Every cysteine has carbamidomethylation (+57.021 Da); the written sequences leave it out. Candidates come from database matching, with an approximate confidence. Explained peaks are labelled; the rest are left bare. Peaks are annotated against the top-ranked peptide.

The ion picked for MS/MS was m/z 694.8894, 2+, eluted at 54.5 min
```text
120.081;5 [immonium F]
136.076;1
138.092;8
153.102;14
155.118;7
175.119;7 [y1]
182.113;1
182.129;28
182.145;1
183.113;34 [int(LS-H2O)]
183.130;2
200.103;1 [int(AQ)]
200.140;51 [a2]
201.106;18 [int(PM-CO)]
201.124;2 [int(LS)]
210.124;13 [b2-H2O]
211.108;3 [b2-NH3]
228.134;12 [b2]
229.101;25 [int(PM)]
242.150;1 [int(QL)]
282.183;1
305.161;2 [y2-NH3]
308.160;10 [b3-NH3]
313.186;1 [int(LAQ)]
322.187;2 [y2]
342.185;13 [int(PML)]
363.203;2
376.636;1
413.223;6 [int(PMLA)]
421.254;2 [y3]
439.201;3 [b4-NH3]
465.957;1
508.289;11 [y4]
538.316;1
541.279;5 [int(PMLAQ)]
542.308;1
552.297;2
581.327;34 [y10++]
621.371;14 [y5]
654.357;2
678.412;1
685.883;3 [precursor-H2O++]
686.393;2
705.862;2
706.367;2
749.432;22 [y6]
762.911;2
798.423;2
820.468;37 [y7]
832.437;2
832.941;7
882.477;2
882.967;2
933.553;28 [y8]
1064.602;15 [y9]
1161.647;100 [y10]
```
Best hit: QVPMLAQLSVFR
Posterior probability: 0.99
Modifications: none; Molecular formula: C63H105N17O16S; Precursor error: -0.2 ppm; Matched intensity: 83%; Backbone bonds with an ion: 10 of 11; Protein's organism: Homo sapiens

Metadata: The sample was taken from Homo sapiens. Fragmentation was done with HCD.